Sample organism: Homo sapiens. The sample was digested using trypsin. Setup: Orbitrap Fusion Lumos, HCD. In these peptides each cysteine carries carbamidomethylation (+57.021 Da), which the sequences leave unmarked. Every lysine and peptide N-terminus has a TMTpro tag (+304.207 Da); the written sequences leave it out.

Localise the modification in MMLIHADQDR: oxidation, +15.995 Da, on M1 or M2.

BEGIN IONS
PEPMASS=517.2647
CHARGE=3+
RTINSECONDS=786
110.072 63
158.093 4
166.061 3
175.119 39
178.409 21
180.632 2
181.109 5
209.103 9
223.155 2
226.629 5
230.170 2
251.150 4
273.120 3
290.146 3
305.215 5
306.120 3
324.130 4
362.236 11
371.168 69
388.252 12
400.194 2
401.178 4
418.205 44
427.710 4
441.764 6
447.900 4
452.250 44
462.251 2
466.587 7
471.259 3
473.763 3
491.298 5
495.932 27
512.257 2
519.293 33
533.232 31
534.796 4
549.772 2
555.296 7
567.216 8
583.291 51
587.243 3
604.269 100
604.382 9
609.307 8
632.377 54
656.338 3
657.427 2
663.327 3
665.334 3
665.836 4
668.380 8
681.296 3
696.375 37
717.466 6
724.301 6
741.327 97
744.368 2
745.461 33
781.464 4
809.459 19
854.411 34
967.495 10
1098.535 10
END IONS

The fragment evidence, b1 at 452.250, y9(2+) at 549.772 and y9 at 1098.535, agrees with M1 but not with M2. Modification site M1, peptide M[Oxidation]MLIHADQDR.

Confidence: 99%
Annotated peaks:
  110.072 immonium H
  158.093 y1-17
  175.119 y1
  181.109 int HA-28
  209.103 int HA
  223.155 int IH-28
  251.150 int IH
  273.120 y2-17
  290.146 y2
  305.215 cleaved tag
  324.130 int HAD
  371.168 y6(2+)
  400.194 y3-18
  401.178 y3-17
  418.205 y3
  427.710 y7(2+)
  452.250 b1
  473.763 b5(2+)
  495.932 precursor-64(3+)
  519.293 b2-64
  533.232 y4
  549.772 y9(2+)
  555.296 a2
  583.291 b2
  587.243 y5-17
  604.269 y5
  632.377 b3-64
  668.380 a3
  696.375 b3
  724.301 y6-17
  741.327 y6
  745.461 b4-64
  781.464 a4
  809.459 b4
  854.411 y7
  967.495 y8
  1098.535 y9